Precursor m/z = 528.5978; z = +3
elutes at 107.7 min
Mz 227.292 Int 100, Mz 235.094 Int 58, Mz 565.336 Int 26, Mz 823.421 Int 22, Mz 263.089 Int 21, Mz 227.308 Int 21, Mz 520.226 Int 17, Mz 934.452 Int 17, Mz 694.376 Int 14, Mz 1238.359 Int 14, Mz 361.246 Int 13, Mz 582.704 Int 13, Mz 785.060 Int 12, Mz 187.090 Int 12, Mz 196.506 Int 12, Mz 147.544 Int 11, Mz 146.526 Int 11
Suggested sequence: C[+45.9877]LLSGLQEEFGTLK
How sure: 90%
Modified residues: methylthio (MMTS) blocking on C1
Molecular formula: C69H114N16O22S2
Mass error: -1.2 ppm
Explained intensity: 48%
Cleavages seen: 6 of 13
Order not shown by the fragments: C1-L2, L3-G5, L6-Q7, F10-G11, T12-K14
Explained peaks:
Mz 227.292 Int 100 [unknown], Mz 235.094 Int 58 [a2], Mz 565.336 Int 26 [y5], Mz 823.421 Int 22 [y7], Mz 263.089 Int 21 [b2], Mz 227.308 Int 21 [unknown], Mz 520.226 Int 17 [b5], Mz 934.452 Int 17 [y8-NH3], Mz 694.376 Int 14 [y6], Mz 1238.359 Int 14 [unknown], Mz 361.246 Int 13 [y3], Mz 582.704 Int 13 [unknown], Mz 785.060 Int 12 [unknown], Mz 187.090 Int 12 [unknown], Mz 196.506 Int 12 [unknown], Mz 147.544 Int 11 [unknown], Mz 146.526 Int 11 [unknown]

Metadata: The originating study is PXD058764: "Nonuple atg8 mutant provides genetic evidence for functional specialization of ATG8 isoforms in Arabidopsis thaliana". Derived from Arabidopsis thaliana. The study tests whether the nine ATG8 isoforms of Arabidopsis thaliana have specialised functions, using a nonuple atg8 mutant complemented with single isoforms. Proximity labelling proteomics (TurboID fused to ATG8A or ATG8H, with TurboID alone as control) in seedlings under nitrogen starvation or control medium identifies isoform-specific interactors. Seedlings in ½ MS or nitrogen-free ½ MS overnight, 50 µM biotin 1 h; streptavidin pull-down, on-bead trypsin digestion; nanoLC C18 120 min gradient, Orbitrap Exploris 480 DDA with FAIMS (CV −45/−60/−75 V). Recorded for this sample: strain: Col-0; material: seedlings, 7-day-old; extract: streptavidin pull-down of biotinylated proteins, on-bead trypsin digest. Proteins were cut into peptides with trypsin. Instrument and fragmentation method: Orbitrap Exploris 480, HCD.